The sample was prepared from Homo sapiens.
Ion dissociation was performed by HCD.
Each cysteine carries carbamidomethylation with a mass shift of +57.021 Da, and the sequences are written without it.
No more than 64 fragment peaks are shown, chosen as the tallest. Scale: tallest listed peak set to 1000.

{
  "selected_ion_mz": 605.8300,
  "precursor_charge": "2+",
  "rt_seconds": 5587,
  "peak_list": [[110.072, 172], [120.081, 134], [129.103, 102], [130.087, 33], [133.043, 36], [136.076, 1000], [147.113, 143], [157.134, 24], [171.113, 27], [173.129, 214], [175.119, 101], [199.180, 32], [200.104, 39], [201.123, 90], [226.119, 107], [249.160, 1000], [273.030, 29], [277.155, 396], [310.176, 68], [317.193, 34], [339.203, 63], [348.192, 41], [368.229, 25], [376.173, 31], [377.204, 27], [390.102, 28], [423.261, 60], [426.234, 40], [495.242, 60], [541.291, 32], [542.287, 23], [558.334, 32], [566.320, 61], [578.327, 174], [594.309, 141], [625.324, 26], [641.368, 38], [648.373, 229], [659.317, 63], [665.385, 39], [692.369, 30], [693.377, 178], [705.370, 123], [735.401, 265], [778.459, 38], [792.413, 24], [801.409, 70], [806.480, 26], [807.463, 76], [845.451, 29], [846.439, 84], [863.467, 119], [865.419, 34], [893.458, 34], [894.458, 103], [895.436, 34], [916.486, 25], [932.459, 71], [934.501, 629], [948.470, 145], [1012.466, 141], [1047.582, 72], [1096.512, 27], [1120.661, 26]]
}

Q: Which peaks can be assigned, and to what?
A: {"129.103": "y1-H2O", "130.087": "y1-NH3", "136.076": "Y immonium", "147.113": "y1", "200.104": "internal-AQ", "226.119": "internal-PQ", "249.160": "a2", "277.155": "b2", "310.176": "y2", "339.203": "internal-PQL", "348.192": "b3", "423.261": "y3", "426.234": "internal-SPQL", "648.373": "y5", "735.401": "y6", "845.451": "y7-H2O", "846.439": "y7-NH3", "863.467": "y7", "916.486": "y8-H2O", "934.501": "y8", "1047.582": "y9"}

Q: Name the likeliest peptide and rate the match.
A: YLAQSPQLYK
Confidence in the match: very high
Other candidates: nothing close

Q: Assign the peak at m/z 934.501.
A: The peak at m/z 934.501 is assigned to y8, which represents the last 8 residues (AQSPQLYK), charge 1+.

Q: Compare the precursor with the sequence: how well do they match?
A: Against the calculated m/z of 605.8270, the error is +5.0 ppm.

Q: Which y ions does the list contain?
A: y1, y2, y3, y5, y6, y7, y8 and y9.